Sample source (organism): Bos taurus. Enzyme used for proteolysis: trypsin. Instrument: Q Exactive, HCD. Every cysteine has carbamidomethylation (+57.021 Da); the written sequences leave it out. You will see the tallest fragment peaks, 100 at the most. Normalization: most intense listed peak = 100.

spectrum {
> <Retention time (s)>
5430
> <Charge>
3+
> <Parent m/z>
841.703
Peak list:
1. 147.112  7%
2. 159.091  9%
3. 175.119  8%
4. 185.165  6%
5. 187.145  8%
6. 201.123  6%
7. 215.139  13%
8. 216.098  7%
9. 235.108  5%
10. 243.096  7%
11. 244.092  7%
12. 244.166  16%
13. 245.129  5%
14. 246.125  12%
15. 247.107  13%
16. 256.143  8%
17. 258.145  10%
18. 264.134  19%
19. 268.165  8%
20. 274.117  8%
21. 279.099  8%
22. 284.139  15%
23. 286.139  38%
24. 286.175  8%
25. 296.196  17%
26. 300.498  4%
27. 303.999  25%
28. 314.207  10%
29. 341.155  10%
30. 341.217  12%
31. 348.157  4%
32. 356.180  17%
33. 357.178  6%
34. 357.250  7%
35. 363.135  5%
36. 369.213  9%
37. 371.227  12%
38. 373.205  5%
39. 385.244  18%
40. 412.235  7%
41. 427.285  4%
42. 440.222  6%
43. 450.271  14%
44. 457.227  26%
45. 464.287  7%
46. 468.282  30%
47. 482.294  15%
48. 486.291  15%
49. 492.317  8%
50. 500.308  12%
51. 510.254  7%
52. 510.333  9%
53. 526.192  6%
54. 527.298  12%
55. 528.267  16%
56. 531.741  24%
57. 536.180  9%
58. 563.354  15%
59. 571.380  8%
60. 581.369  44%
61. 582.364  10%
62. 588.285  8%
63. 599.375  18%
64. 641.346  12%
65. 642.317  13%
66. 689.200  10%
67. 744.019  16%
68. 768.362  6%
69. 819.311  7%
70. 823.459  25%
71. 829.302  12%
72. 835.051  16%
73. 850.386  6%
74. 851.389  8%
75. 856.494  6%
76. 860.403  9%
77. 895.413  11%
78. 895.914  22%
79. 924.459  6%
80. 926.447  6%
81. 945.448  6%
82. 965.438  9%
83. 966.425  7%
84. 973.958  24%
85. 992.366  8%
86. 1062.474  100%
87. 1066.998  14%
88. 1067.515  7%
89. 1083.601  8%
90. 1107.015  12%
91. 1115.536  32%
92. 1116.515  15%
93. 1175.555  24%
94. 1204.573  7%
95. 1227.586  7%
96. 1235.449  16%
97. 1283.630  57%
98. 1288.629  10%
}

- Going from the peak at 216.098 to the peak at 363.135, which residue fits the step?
  The gap equals 147.037 and corresponds to methionine (M) with oxidation, which has a residue mass of 147.035.

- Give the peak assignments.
  147.112 y1 +K, 244.166 y2 +P, 527.298 y4 +PW, 850.386 y6 +CY, 1062.474 y8 +PD, 531.741 y8++, 1175.555 y9 +L, 588.285 y9++, 1288.629 y10 +I, 216.098 b2 +SQ, 363.135 b3 +M[+15.9949], 526.192 b4 +Y, 829.302 b7 +STD, 992.366 b8 +Y, 1235.449 b10 +DQ, 412.235 y3-H2O, 357.178 DQI internal, 536.180 PDCY internal, 819.311 PDCYPW internal, 159.091 imm W

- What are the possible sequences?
  SQM[+15.9949]YSTDYDQILPDCYPWPK
Conf.: near certain

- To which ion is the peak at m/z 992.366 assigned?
  m/z 992.366 = b8; the first 8 residues (SQMYSTDY), charge 1+.

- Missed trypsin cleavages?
  No.

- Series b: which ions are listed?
  b2, b3, b4, b7, b8 and b10.